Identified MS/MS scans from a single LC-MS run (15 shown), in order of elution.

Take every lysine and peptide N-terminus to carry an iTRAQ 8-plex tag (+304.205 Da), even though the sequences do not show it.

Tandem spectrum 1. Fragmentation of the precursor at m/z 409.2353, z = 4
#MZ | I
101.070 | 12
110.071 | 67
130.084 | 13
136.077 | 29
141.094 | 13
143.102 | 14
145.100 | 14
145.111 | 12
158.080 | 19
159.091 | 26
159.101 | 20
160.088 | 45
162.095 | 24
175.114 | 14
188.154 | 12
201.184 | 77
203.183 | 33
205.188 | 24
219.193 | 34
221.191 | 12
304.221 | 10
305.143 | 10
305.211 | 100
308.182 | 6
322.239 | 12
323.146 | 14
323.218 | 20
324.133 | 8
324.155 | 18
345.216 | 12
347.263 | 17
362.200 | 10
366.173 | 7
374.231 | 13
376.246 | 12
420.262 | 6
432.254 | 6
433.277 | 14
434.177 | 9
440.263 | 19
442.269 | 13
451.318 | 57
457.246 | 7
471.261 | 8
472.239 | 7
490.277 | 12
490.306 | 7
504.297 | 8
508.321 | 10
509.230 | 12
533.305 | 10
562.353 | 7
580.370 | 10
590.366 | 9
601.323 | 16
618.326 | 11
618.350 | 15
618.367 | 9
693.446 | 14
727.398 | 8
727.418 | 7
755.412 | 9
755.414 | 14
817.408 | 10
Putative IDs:
1. QGQHWLEK (prob. 99%)
Theoretical neutral mass: 1632.9197 Da | Precursor mass error: -4.7 ppm | Explained intensity: 36% | Backbone bonds with an ion: 6 of 7
Peak labels:
451.32,y1
580.37,y2
693.45,y3
440.26,y4(2+)
433.28,b1
618.35,b3
755.41,b4
562.35,y2-H2O
601.32,b3-NH3
590.37,a3
727.42,a4
323.15,internal-GQH
509.23,internal-GQHW
101.07,Imm-Q
110.07,Imm-H
159.09,Imm-W
305.21,intact tag

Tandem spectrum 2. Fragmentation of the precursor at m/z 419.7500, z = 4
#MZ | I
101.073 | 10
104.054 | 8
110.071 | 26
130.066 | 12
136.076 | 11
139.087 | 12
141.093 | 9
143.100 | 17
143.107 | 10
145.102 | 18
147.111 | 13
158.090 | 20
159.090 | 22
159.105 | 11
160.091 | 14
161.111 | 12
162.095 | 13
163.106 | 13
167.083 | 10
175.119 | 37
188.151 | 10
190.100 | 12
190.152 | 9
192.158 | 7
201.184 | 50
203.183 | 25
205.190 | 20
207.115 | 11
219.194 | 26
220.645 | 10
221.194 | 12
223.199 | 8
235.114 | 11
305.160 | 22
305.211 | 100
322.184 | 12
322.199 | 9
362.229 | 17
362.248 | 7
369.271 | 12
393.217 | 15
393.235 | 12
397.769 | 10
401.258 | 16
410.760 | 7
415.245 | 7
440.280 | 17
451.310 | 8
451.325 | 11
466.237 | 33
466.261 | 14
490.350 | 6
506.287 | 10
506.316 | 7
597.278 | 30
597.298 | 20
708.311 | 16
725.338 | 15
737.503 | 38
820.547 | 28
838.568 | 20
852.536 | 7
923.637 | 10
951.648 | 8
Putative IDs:
1. KTIQMGSFR (prob. 99%)
Theoretical neutral mass: 1674.9701 Da | Precursor mass error: +0.5 ppm | Explained intensity: 38% | Backbone bonds with an ion: 7 of 8 | Organism: Felis catus
Peak labels:
175.12,y1
322.18,y2
466.24,y4
597.28,y5
725.34,y6
737.50,b1
838.57,b2
951.65,b3
158.09,y1-NH3
305.16,y2-NH3
708.31,y6-NH3
820.55,b2-H2O
923.64,a3
415.25,precursor-H2O(4+)
104.05,Imm-M
305.21,intact tag

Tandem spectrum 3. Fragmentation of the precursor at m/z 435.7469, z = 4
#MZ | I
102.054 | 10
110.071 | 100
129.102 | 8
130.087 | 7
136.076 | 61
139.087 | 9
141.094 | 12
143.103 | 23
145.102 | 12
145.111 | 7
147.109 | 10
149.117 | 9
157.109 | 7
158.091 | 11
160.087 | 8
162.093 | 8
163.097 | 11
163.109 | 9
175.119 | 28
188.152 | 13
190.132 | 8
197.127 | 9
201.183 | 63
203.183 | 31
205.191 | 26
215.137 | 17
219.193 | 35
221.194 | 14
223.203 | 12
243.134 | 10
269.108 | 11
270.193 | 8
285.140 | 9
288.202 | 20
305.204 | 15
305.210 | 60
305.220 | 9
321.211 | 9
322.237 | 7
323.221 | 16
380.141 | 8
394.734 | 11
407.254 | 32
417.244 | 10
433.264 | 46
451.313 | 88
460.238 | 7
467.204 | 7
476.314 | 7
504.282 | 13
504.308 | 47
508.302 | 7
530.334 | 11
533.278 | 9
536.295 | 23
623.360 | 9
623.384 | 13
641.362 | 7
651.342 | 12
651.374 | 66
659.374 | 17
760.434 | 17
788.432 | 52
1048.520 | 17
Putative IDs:
1. QAFHMEQLK (prob. 99%)
Theoretical neutral mass: 1738.9650 Da | Precursor mass error: -3.7 ppm | Explained intensity: 43% | Backbone bonds with an ion: 7 of 8 | Organism: Felis catus
Peak labels:
451.31,y1
433.26,b1
504.31,b2
651.37,b3
788.43,b4
460.24,b5(2+)
1048.52,b6
536.30,y6-H2O(2+)
476.31,a2
623.38,a3
760.43,a4
102.05,Imm-E
110.07,Imm-H
305.21,intact tag

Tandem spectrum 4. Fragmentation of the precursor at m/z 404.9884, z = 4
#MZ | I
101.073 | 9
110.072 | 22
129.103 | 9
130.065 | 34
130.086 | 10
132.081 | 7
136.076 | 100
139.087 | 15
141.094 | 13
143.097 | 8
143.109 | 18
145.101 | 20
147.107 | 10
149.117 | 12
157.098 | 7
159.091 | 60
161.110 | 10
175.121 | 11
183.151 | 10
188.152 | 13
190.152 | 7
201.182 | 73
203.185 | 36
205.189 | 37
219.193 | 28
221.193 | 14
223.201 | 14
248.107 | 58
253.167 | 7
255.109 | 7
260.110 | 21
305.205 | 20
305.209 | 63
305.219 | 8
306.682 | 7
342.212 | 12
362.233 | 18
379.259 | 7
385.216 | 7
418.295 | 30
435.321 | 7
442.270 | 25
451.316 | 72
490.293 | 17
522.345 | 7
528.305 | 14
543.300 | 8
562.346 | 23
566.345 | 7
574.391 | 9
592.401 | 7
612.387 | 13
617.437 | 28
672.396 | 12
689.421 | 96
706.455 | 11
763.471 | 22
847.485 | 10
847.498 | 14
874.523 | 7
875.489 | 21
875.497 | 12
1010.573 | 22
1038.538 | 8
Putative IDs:
1. IRDWYQK (prob. 99%)
Theoretical neutral mass: 1615.9296 Da | Precursor mass error: -3.1 ppm | Explained intensity: 36% | Backbone bonds with an ion: 5 of 6
Peak labels:
451.32,y1
418.30,b1
574.39,b2
689.42,b3
875.50,b4
562.35,y2-NH3
672.40,b3-NH3
136.08,Imm-Y
159.09,Imm-W
305.21,intact tag

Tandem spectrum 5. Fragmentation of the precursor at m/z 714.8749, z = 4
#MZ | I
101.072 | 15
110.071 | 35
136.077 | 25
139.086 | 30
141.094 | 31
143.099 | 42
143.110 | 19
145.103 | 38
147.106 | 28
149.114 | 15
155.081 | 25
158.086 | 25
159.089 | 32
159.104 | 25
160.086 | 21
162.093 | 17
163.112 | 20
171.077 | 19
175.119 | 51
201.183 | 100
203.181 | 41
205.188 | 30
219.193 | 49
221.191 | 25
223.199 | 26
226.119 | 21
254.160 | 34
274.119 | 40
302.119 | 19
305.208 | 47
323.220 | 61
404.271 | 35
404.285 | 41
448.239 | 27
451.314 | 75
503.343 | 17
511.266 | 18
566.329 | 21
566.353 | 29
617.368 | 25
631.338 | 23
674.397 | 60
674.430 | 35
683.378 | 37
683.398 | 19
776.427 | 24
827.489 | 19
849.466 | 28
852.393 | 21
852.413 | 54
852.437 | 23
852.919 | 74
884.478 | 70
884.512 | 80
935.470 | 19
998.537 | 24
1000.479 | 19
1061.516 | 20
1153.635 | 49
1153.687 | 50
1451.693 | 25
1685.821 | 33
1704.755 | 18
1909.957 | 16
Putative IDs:
1. KEATDPRPYEAENAVESWR (prob. 90%)
Theoretical neutral mass: 2855.4663 Da | Precursor mass error: +1.5 ppm | Explained intensity: 18% | Backbone bonds with an ion: 5 of 18 | Organism: Felis catus
Peak labels:
175.12,y1
448.24,y3
1061.52,y9
852.41,y14(2+)
1153.69,b5
998.54,b12(2+)
1685.82,y14-H2O
136.08,Imm-Y
159.09,Imm-W
852.92,y14(2+) 13C

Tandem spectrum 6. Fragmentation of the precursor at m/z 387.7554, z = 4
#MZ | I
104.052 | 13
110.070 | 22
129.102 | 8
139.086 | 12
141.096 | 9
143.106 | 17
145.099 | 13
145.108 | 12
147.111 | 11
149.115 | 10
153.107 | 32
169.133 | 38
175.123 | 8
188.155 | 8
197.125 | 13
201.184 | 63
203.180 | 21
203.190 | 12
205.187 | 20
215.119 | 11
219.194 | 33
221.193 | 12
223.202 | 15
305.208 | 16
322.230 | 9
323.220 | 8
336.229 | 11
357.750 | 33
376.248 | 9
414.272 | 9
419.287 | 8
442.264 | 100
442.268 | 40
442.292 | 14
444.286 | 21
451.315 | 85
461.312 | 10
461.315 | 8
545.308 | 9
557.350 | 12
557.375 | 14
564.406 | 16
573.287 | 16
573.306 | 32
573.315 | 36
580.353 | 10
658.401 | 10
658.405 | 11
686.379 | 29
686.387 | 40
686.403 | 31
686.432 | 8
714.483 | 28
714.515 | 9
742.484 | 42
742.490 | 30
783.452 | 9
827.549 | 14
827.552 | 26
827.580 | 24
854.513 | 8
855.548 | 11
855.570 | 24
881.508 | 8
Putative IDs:
1. RLPALLEK (prob. 90%)
Theoretical neutral mass: 1547.0020 Da | Precursor mass error: -6.1 ppm | Explained intensity: 15% | Backbone bonds with an ion: 6 of 7
Peak labels:
451.32,y1
580.35,y2
461.31,b1
336.23,b3(2+)
742.49,b4
855.57,b5
557.38,b2-NH3
419.29,b5-H2O(2+)

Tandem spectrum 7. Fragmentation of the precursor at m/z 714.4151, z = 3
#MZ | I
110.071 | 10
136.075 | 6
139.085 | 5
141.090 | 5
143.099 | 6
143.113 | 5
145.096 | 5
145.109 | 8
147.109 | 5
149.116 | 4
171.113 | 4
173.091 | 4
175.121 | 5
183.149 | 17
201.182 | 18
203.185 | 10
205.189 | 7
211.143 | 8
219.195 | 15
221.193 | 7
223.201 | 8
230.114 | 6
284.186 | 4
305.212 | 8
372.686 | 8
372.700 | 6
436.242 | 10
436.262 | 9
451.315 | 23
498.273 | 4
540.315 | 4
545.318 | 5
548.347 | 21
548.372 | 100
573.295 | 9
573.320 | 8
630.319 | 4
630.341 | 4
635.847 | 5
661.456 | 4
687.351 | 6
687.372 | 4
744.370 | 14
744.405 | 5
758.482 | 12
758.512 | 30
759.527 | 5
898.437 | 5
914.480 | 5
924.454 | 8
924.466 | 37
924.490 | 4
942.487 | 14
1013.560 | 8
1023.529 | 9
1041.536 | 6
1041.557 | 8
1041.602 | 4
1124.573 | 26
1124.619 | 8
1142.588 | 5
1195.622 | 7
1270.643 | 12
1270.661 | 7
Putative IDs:
1. MHGGGPTVTAGLPLPK (prob. 99%)
Theoretical neutral mass: 2140.2288 Da | Precursor mass error: -2.5 ppm | Explained intensity: 60% | Backbone bonds with an ion: 13 of 15 | Organism: Felis catus
Peak labels:
451.32,y1
548.37,y2
661.46,y3
758.51,y4
436.26,b1
573.32,b2
630.34,b3
687.35,b4
744.37,b5
372.69,b5(2+)
942.49,b7
1041.54,b8
1142.59,b9
1270.64,b11
924.47,b7-H2O
1023.53,b8-H2O
1124.57,b9-H2O
1195.62,b10-H2O
545.32,a2
914.48,a7
145.10,internal-TA-CO
171.11,internal-GL
173.09,internal-TA
183.15,internal-LP-CO
211.14,internal-LP
230.11,internal-TAG
110.07,Imm-H
305.21,intact tag

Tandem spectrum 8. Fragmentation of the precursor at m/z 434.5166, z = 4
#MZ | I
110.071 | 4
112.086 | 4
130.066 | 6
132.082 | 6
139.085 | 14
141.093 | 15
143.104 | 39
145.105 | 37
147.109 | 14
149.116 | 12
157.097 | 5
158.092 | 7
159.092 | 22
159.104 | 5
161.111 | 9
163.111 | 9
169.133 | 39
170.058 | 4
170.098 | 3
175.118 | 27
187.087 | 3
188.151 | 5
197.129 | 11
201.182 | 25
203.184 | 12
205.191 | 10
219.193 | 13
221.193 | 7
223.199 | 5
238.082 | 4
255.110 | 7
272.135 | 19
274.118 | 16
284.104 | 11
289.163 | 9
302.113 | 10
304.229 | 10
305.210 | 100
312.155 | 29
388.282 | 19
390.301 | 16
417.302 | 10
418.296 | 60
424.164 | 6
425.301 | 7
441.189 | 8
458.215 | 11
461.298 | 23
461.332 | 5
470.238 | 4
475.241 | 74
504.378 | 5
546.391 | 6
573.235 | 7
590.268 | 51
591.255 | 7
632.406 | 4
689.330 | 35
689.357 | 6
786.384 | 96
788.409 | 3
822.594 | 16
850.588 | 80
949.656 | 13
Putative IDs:
1. IKVPVDWNR (prob. 99%)
Theoretical neutral mass: 1734.0402 Da | Precursor mass error: -1.7 ppm | Explained intensity: 65% | Backbone bonds with an ion: 8 of 8 | Organism: Felis catus
Peak labels:
175.12,y1
289.16,y2
475.24,y3
590.27,y4
689.33,y5
786.38,y6
418.30,b1
850.59,b2
949.66,b3
158.09,y1-NH3
272.14,y2-NH3
458.22,y3-NH3
573.24,y4-NH3
390.30,a1
822.59,a2
169.13,internal-VP-CO
197.13,internal-VP
274.12,internal-DW-CO
302.11,internal-DW
312.16,internal-PVD
112.09,Imm-R-NH3
159.09,Imm-W
305.21,intact tag

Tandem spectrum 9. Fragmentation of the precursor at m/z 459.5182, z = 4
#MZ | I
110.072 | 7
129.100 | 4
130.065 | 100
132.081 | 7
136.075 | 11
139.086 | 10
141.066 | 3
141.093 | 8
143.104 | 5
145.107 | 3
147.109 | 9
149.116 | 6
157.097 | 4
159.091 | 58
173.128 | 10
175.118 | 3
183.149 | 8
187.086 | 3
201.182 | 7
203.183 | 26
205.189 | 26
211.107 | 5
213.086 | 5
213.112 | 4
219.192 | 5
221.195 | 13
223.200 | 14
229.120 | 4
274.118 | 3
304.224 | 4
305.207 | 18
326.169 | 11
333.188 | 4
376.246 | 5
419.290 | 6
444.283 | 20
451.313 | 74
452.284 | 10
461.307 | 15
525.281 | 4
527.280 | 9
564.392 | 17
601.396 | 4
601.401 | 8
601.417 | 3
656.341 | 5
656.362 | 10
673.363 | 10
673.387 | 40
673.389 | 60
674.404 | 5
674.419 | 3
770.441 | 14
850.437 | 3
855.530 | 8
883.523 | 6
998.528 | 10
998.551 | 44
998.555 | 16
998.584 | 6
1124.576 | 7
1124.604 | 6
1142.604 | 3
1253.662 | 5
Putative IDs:
1. RPDPIDWSLK (prob. 99%)
Theoretical neutral mass: 1834.0562 Da | Precursor mass error: -6.8 ppm | Explained intensity: 37% | Backbone bonds with an ion: 7 of 9
Peak labels:
451.31,y1
564.39,y2
461.31,b1
673.39,b3
770.44,b4
883.52,b5
998.56,b6
656.36,b3-NH3
1253.66,b8-H2O
855.53,a5
326.17,internal-DPI
159.09,Imm-W
305.21,intact tag

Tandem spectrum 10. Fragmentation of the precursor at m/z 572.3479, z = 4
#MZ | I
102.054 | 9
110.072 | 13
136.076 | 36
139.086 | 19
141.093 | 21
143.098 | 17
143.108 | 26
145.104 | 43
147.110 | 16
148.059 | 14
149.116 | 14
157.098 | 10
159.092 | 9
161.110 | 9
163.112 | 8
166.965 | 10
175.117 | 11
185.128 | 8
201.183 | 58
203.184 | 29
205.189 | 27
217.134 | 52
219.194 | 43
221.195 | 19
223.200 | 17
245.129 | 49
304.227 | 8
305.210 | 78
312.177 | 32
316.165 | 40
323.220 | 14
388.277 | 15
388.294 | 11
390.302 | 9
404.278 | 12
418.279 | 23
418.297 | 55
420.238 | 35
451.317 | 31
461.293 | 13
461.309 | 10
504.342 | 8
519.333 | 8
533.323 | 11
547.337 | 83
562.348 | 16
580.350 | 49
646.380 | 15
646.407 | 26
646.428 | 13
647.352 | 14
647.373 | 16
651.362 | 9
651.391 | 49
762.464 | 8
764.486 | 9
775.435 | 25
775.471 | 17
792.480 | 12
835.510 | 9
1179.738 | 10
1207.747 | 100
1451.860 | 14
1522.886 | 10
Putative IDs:
1. IEVEKPFAIAKE (prob. 99%)
Theoretical neutral mass: 2285.3763 Da | Precursor mass error: -6.0 ppm | Explained intensity: 40% | Backbone bonds with an ion: 10 of 11 | Organism: Felis catus
Peak labels:
148.06,y1
580.35,y2
651.39,y3
764.49,y4
835.51,y5
418.30,b1
547.34,b2
646.41,b3
775.44,b4
1207.75,b5
1451.86,b7
1522.89,b8
562.35,y2-H2O
390.30,a1
519.33,a2
316.17,internal-PFA
102.05,Imm-E
305.21,intact tag

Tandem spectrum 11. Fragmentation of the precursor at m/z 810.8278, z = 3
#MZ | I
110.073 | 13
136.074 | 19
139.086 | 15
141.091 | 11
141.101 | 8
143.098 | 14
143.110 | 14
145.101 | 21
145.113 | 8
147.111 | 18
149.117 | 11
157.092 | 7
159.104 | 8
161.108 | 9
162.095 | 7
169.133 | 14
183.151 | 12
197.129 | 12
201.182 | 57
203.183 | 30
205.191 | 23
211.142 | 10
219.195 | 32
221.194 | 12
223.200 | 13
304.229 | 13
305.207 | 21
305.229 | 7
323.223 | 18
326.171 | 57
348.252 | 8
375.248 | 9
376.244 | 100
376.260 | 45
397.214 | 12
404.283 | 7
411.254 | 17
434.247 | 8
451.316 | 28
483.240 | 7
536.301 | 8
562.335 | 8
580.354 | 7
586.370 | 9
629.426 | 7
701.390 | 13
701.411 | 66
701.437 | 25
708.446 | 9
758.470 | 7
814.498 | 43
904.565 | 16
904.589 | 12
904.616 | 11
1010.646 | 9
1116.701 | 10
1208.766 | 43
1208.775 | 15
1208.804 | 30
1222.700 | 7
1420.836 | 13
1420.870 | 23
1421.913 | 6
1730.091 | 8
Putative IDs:
1. APLDIPVPDPVKEK (prob. 99%)
Theoretical neutral mass: 2429.4662 Da | Precursor mass error: -1.9 ppm | Explained intensity: 32% | Backbone bonds with an ion: 7 of 13 | Organism: Felis catus
Peak labels:
451.32,y1
580.35,y2
1208.78,y5
1420.87,y7
1730.09,y10
376.24,b1
701.41,b4
814.50,b5
1222.70,b9
348.25,a1
326.17,internal-PLD
629.43,internal-PVK
758.47,internal-PVKE

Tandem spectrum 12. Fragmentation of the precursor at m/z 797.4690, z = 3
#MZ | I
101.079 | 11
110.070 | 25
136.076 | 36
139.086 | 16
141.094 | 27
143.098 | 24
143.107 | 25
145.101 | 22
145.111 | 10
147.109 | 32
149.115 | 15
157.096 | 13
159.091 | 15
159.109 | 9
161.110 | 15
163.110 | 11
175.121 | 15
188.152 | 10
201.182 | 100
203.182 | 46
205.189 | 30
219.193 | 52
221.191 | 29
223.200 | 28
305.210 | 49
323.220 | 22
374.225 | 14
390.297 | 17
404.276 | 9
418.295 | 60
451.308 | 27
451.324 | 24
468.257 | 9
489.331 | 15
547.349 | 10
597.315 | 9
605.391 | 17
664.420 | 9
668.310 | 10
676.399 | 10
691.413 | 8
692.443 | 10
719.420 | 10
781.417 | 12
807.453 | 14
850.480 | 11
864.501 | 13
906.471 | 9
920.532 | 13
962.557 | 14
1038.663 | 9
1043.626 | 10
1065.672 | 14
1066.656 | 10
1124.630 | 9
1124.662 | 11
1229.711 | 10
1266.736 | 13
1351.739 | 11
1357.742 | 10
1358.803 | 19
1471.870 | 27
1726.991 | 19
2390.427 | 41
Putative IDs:
1. IATEKDFLEAVNK (prob. 99%)
Theoretical neutral mass: 2389.3985 Da | Precursor mass error: -5.6 ppm | Explained intensity: 20% | Backbone bonds with an ion: 7 of 12 | Organism: Felis catus
Peak labels:
451.32,y1
664.42,y3
864.50,y5
1124.66,y7
418.30,b1
489.33,b2
719.42,b4
1266.74,b6
1726.99,b10
547.35,y2-H2O
390.30,a1
305.21,intact tag

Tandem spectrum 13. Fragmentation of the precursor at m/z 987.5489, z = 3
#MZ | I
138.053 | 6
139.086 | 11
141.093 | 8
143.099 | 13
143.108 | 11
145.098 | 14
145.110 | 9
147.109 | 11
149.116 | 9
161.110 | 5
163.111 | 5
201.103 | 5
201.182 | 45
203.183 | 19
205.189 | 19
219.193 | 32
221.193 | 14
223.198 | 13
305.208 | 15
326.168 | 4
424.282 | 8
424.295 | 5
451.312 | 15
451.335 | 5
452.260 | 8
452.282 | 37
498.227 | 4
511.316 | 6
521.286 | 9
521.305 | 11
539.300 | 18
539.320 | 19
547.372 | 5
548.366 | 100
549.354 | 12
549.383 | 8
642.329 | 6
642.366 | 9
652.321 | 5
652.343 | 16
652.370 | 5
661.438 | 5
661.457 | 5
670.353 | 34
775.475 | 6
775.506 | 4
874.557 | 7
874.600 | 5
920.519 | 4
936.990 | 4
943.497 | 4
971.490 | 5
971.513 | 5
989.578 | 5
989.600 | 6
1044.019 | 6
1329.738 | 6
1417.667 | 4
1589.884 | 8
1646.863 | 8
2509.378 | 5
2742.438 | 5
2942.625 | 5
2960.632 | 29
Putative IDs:
1. FSMPGFKGEGPEVDVNLPK (prob. 99%)
Theoretical neutral mass: 2959.6245 Da | Precursor mass error: +0.1 ppm | Explained intensity: 46% | Backbone bonds with an ion: 13 of 18 | Organism: Felis catus
Peak labels:
451.31,y1
548.37,y2
661.46,y3
775.51,y4
874.56,y5
989.60,y6
2509.38,y18
452.28,b1
539.32,b2
670.35,b3
971.49,b6
1589.88,b9
1646.86,b10
936.99,b12(2+)
521.31,b2-H2O
652.34,b3-H2O
424.28,a1
511.32,a2
642.37,a3
943.50,a6
2960.63,precursor
920.52,internal-PGFKGE

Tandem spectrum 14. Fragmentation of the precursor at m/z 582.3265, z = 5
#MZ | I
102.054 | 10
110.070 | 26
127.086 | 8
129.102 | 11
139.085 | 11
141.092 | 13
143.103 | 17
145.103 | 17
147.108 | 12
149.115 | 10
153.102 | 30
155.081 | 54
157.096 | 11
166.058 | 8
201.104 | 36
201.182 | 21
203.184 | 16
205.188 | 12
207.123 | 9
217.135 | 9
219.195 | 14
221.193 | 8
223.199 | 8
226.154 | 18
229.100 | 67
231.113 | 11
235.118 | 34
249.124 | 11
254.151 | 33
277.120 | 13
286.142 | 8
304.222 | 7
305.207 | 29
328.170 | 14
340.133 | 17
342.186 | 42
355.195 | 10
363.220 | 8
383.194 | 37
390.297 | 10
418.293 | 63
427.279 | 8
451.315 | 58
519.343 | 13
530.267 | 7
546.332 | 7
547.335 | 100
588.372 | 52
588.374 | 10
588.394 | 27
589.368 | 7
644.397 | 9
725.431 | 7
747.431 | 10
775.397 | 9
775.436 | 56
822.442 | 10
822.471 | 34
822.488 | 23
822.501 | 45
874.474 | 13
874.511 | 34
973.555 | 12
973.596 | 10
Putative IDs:
1. IEPMVVPGVEFEPMLIPHHK (prob. 99%)
Theoretical neutral mass: 2906.6012 Da | Precursor mass error: -1.7 ppm | Explained intensity: 39% | Backbone bonds with an ion: 10 of 19 | Organism: Felis catus
Peak labels:
451.32,y1
588.37,y2
725.43,y3
363.22,y3(2+)
822.49,y4
418.29,b1
547.34,b2
644.40,b3
775.44,b4
874.51,b5
973.56,b6
390.30,a1
519.34,a2
747.43,a4
254.15,internal-VPG
328.17,internal-PMV
383.19,internal-PGVE
102.05,Imm-E
110.07,Imm-H

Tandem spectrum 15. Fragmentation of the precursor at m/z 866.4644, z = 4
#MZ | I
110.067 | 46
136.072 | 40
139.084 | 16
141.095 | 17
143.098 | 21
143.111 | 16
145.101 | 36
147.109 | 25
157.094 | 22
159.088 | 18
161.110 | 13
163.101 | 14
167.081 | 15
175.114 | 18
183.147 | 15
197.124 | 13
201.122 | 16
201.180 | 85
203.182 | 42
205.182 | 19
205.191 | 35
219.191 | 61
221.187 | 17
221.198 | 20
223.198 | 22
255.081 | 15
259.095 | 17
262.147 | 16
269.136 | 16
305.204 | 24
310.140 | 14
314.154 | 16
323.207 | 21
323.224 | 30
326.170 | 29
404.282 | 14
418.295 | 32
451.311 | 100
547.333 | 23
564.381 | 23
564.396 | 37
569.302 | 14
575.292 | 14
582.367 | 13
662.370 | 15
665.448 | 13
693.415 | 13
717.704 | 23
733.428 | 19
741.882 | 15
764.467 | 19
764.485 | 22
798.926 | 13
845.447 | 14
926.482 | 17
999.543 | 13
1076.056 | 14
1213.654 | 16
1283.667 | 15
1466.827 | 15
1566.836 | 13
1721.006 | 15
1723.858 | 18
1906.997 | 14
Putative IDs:
1. VEEIHSHFQALISEINNPSNAYTLK (prob. 90%)
Theoretical neutral mass: 3461.8404 Da | Precursor mass error: -3.4 ppm | Explained intensity: 16% | Backbone bonds with an ion: 8 of 24 | Organism: Felis catus
Peak labels:
451.31,y1
564.40,y2
665.45,y3
404.28,b1
662.37,b3
999.54,b6
1283.67,b8
741.88,b10(2+)
1907.00,b14-H2O

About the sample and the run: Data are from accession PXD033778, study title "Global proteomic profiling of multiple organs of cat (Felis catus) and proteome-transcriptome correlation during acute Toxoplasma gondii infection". Species of origin: Felis catus. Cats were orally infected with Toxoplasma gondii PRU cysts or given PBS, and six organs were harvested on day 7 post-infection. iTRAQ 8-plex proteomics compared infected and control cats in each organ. Tissue lysed in urea/thiourea, trypsin digestion, 8-plex iTRAQ labelling, SCX into 20 fractions, nanoLC on C18, TripleTOF 5600 data-dependent acquisition. The proteins had been digested by trypsin. Mass spectrometer used: TripleTOF 5600.